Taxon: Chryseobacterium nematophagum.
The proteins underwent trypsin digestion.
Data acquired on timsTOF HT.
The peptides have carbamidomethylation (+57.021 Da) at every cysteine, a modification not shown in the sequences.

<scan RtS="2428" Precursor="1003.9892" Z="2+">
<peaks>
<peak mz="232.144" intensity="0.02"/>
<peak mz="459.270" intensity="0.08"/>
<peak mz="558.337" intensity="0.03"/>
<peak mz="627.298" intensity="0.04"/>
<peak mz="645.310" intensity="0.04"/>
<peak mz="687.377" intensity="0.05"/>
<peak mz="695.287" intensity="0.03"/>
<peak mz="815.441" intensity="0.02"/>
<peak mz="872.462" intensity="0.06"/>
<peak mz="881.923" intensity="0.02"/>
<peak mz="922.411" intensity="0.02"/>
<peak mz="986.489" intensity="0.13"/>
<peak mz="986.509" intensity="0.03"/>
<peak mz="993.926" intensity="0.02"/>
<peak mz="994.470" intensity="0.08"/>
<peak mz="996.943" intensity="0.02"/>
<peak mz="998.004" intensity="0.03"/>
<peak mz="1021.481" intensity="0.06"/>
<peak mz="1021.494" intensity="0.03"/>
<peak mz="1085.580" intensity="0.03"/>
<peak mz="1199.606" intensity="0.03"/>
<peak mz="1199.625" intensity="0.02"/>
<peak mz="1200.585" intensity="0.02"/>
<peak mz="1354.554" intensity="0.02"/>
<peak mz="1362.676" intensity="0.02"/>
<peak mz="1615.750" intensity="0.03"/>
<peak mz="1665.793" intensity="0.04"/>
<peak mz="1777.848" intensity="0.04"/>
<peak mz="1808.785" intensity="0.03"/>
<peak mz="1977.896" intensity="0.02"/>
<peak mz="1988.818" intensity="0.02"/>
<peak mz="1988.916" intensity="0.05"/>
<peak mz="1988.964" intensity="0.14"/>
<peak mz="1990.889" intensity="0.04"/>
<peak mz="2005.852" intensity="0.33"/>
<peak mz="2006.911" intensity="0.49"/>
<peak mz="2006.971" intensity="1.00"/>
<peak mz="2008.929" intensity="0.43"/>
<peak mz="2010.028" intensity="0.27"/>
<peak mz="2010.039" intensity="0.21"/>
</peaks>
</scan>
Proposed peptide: LDISSEYNVNGQEVNIGR (highly likely)
Formula: C84H135N25O32
Theoretical neutral mass: 2005.9705 Da
Mass error: -3.3 ppm
Intensity explained: 38%
Backbone bonds with an ion: 11 of 17
Neutral mass: 2005.964 Da
Order taken from the database: L1-I3, S4-E6, N15-I16, G17-R18
Assigned peaks: 232.144 y2, 459.270 y4, 558.337 y5, 627.298 b6-H2O, 645.310 b6, 687.377 y6, 815.441 y7, 872.462 y8, 922.411 b8, 986.509 y9, 1021.481 b9, 1085.580 y10, 1199.606 y11, 1362.676 y12, 1665.793 y15, 2006.971 p